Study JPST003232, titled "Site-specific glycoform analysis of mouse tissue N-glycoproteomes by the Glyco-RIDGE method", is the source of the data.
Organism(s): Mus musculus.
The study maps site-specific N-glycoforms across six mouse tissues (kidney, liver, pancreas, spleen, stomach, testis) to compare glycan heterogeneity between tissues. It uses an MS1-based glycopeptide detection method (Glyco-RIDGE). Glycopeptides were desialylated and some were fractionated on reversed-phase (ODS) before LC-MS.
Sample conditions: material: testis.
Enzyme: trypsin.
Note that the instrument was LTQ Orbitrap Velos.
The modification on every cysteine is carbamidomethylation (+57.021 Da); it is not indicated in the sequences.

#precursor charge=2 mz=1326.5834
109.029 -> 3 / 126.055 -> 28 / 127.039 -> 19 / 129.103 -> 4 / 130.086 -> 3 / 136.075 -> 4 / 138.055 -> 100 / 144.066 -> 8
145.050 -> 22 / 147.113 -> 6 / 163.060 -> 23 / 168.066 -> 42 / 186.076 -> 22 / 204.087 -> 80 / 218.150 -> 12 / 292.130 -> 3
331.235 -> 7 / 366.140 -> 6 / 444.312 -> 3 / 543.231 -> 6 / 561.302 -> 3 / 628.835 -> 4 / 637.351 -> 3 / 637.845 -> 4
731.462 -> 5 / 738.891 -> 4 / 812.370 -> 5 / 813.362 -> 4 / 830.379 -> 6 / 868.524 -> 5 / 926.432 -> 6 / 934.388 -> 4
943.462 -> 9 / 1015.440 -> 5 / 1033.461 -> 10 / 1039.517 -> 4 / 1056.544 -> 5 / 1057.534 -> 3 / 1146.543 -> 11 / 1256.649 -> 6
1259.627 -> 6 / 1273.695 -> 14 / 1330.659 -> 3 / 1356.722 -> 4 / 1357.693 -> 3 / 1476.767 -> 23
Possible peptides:
- YQN[Glycan:HexNAc2Hex6]HSTVIIAK (very likely, 90%)
Chemical formula: C109H178N18O57
Share of listed intensity explained: 71%
Backbone bonds with an ion: 7 of 10
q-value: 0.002
Protein's organism: Mus musculus
Observed mass: 2651.152 Da
Stretches of unproven order: Y1-Q2, S5-V7
Fragment annotation:
109.029 -> 3 <?> / 126.055 -> 28 <?> / 127.039 -> 19 <?> / 129.103 -> 4 <y1-H2O> / 130.086 -> 3 <y1-NH3> / 136.075 -> 4 <Imm-Y> / 138.055 -> 100 <HexNAc fragment> / 144.066 -> 8 <HexNAc fragment>
145.050 -> 22 <?> / 147.113 -> 6 <y1> / 163.060 -> 23 <?> / 168.066 -> 42 <HexNAc-2H2O> / 186.076 -> 22 <HexNAc-H2O> / 204.087 -> 80 <HexNAc> / 218.150 -> 12 <y2> / 292.130 -> 3 <b2>
331.235 -> 7 <y3> / 366.140 -> 6 <HexHexNAc> / 444.312 -> 3 <y4> / 543.231 -> 6 <b4> / 561.302 -> 3 <?> / 628.835 -> 4 <?> / 637.351 -> 3 <Y0 2+> / 637.845 -> 4 <?>
731.462 -> 5 <y7> / 738.891 -> 4 <Y1 2+> / 812.370 -> 5 <b7-H2O> / 813.362 -> 4 <b7-NH3> / 830.379 -> 6 <b7> / 868.524 -> 5 <y8> / 926.432 -> 6 <b8-NH3> / 934.388 -> 4 <?>
943.462 -> 9 <b8> / 1015.440 -> 5 <?> / 1033.461 -> 10 <?> / 1039.517 -> 4 <b9-NH3> / 1056.544 -> 5 <b9> / 1057.534 -> 3 <?> / 1146.543 -> 11 <?> / 1256.649 -> 6 <?>
1259.627 -> 6 <?> / 1273.695 -> 14 <Y0> / 1330.659 -> 3 <?> / 1356.722 -> 4 <?> / 1357.693 -> 3 <?> / 1476.767 -> 23 <Y1>